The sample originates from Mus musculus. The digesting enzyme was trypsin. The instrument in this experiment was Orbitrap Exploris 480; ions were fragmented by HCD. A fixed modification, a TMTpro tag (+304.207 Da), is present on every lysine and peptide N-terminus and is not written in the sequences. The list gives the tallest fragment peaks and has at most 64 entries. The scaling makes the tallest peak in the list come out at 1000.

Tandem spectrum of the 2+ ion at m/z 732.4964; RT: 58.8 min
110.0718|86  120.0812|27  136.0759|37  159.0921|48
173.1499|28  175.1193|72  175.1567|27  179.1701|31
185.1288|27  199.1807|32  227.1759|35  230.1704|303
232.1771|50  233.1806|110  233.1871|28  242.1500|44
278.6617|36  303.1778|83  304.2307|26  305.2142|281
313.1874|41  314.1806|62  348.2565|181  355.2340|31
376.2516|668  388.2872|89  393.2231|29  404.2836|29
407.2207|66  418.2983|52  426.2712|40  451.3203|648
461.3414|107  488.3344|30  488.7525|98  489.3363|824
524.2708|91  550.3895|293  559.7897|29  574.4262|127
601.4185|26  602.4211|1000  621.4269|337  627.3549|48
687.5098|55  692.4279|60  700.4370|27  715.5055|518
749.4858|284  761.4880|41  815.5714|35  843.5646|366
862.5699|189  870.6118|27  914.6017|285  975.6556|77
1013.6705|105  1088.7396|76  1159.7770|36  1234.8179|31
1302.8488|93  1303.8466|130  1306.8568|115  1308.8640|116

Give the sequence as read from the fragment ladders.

Neutral mass 1462.978 Da (precursor m/z 732.4964, 2+).

From the C-terminus, the y series, with water plus one proton (19.018) as its origin:
y1 451.3203: +432.3025 = K(+304.21)
y2 550.3895: +99.0692 = V
y3 621.4269: +71.0374 = A
y4 749.4858: +128.0589 = Q
y5 862.5699: +113.0841 = L/I
y6 975.6556: +113.0857 = L/I
y7 1088.7396: +113.0840 = L/I
From the end of the y ladder to the whole peptide (MH+): 375.25 = A with the terminal +304.21

b series read N-terminus first; origin at a proton (1.007):
b1 376.2516: +375.2443 = A with the terminal +304.21
b2 489.3363: +113.0847 = L/I
b3 602.4211: +113.0848 = L/I
b4 715.5055: +113.0844 = L/I
b5 843.5646: +128.0591 = Q
b6 914.6017: +71.0371 = A
b7 1013.6705: +99.0688 = V
From the last b ion to the whole peptide (MH+ - H2O): 432.30 = K(+304.21)

matched_peptide = ALLIQAVK; calculated_mass = 1462.973 Da. Telling L from I takes more than these masses.

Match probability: 99%
Peak assignments: {"internal LL-CO": 199.18, "internal LL": 227.18, "internal IQ": 242.15, "intact tag": 305.21, "internal IQA": 313.19, "a1": 348.26, "internal LIQ": 355.23, "b1": 376.25, "internal LIQA": 426.27, "y1": 451.32, "a2": 461.34, "y6++": 488.33, "b2": 489.34, "y2": 550.39, "a3": 574.43, "b3": 602.42, "y3": 621.43, "a4": 687.51, "b4": 715.51, "y4": 749.49, "a5": 815.57, "b5": 843.56, "y5": 862.57, "b6": 914.60, "y6": 975.66, "b7": 1013.67, "y7": 1088.74}